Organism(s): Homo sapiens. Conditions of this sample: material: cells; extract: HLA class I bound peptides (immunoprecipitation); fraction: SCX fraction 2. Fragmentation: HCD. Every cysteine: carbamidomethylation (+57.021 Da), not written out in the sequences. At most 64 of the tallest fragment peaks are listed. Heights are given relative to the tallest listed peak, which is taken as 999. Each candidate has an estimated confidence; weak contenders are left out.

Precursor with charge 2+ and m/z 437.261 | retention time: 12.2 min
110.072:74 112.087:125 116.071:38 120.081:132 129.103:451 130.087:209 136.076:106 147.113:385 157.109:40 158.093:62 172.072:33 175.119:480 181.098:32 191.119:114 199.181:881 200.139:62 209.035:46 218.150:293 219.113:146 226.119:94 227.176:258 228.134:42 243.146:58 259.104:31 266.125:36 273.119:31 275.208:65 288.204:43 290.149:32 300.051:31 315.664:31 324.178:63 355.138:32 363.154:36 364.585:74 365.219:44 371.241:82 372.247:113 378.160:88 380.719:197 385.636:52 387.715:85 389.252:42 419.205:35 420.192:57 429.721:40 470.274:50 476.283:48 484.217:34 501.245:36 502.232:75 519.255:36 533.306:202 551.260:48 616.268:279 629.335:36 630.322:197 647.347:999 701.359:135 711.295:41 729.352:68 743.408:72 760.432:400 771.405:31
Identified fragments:
147.11: y1 +K
275.21: y2 +K
389.25: y3 +N
476.28: y4 +S
533.31: y5 +G
647.35: y6 +N
324.18: y6++
760.43: y7 +L
380.72: y7++
227.18: b2 +IL
129.10: y1-H2O
130.09: y1-NH3
371.24: y3-H2O
629.34: y6-H2O
630.32: y6-NH3
315.66: y6-NH3++
743.41: y7-NH3
199.18: a2
172.07: internal NG
200.14: internal LN-CO
228.13: internal LN
243.15: internal NK
259.10: internal NGS
Candidates:
1. ILNGSNKK 99%
Mods: none | Formula: C37H68N12O12 | Calculated mass: 872.5080 Da | Intensity explained: 58% | Organism: Homo sapiens | Neutral mass: 872.507 Da | Order taken from the database: none